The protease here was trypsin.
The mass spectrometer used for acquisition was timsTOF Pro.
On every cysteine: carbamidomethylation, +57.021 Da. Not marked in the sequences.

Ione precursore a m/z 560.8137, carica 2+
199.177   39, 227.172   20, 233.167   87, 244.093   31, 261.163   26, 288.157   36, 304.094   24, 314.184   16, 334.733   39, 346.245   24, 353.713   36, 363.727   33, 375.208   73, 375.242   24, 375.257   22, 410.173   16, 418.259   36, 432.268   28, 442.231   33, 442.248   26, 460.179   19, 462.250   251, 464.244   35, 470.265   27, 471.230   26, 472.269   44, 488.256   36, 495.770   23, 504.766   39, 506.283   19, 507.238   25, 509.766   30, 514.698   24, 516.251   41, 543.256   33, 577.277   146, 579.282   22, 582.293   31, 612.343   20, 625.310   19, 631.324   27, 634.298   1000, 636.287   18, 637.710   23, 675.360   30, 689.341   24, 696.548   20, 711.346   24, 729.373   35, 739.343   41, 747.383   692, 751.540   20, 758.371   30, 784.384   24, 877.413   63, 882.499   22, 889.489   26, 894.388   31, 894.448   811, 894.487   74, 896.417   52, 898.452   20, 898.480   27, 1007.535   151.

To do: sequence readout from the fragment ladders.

Precursor m/z = 560.8137, charge = 2+, neutral mass = 1119.613 Da.

Start at 19.018 (water plus a proton) and follow the y series from the C-terminus:
y ion 462.250: +443.232 = an unassigned stretch
y ion 577.277: +115.027 = D
y ion 634.298: +57.021 = G
y ion 747.383: +113.085 = L/I
y ion 894.448: +147.065 = F
y ion 1007.535: +113.087 = L/I
From the last y ion up to MH+: 113.09 = L/I

Beginning at a proton (1.007), read the b ions from the N-terminus:
b2 227.172: +226.165 = perhaps L/I + L/I
b ion 889.489: +662.317 = an unassigned stretch
Final b -> MH+ less water: 213.12 = a gap, perhaps G + R, or N + V

b 889.489 plus y 462.250 differs from the neutral mass plus two protons by 230.11 = a gap, perhaps M + V

So far the sequence reads LLFLGD<230.11><213.12>, with masses in place of the unread parts. L = Leu or Ile.

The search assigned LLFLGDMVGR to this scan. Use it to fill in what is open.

MV weighs 230.109, for the gap of 230.11.
GR weighs 213.123, for the gap of 213.12.
Peptide mass: 1119.611 Da (calculated).

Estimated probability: 99%
Ion assignments: 462.250 -> y4; 577.277 -> y5; 634.298 -> y6; 747.383 -> y7; 894.448 -> y8; 1007.535 -> y9; 227.172 -> b2; 889.489 -> b8; 314.184 -> y3-NH3; 729.373 -> y7-H2O; 346.245 -> a3; 304.094 -> internal-GDM